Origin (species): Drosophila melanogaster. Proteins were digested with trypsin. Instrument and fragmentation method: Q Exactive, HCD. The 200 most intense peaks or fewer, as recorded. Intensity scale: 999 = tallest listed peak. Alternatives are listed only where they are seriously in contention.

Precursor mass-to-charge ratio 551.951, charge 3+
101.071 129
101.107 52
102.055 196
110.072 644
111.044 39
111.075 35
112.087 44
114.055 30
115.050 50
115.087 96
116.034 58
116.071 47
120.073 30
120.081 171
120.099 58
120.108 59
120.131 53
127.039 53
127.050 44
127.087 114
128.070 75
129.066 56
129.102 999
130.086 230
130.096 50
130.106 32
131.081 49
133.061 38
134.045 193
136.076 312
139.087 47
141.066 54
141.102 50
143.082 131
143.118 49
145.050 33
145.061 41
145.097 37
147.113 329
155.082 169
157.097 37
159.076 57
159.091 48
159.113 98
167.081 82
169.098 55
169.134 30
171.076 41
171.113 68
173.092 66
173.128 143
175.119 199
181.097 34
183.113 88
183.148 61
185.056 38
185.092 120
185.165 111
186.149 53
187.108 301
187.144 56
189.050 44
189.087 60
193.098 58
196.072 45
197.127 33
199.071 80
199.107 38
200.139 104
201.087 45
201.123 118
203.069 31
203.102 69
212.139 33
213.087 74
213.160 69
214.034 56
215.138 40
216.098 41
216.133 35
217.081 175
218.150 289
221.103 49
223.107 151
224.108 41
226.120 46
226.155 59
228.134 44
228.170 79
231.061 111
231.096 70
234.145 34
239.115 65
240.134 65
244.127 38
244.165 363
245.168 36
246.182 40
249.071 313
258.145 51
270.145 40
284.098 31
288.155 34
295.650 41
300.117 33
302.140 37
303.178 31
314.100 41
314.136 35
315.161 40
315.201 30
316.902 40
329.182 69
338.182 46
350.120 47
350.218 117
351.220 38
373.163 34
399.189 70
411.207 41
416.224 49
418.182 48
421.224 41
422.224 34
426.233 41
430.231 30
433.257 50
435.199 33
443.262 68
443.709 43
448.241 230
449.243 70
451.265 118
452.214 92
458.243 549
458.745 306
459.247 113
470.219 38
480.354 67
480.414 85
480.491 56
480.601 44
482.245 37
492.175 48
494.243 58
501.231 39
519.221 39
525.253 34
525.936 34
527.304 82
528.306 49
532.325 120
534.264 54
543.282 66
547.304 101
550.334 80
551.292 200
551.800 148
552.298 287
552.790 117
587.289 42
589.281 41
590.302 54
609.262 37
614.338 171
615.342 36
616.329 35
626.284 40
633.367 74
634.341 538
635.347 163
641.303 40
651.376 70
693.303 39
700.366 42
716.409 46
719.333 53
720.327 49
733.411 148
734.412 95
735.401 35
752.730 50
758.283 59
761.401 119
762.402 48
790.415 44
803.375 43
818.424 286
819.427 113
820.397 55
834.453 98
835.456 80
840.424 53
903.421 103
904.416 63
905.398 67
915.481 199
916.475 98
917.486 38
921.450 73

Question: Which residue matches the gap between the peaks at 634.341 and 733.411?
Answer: The observed gap, 99.070, agrees with the residue mass of valine (V), 99.068.

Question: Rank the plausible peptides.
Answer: KVSQM(+15.99)ETTVSVTEAK
Confidence: almost certain

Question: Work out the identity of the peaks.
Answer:
101.071	immonium Q
101.107	a1
102.055	immonium E
129.102	y1-H2O
130.086	y1-NH3
130.106	y1-H2O+i
147.113	y1
200.139	y2-H2O
201.123	y2-NH3
218.150	y2
228.170	b2
270.145	TVS-H2O internal
288.155	TVS internal
295.650	b5^2
315.201	b3
329.182	y3-H2O
426.233	b4-NH3
430.231	y4-H2O
443.262	b4
448.241	y4
449.243	y4+i
452.214	b8-H2O^2
492.175	SQM(+15.99)E internal
547.304	y5
590.302	b5
616.329	y6-H2O
634.341	y6
635.347	y6+i
719.333	b6
733.411	y7
734.412	y7+i
803.375	b7-NH3
820.397	b7
834.453	y8
835.456	y8+i
903.421	b8-H2O
921.450	b8

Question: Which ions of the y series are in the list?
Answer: y1, y2, y4, y5, y6, y7 and y8.

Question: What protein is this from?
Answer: Uncharacterized protein, isoform D (Dmel\CG4896, A0A023GRW3), residues 528 to 542 (other genes whose proteins hold it: 2).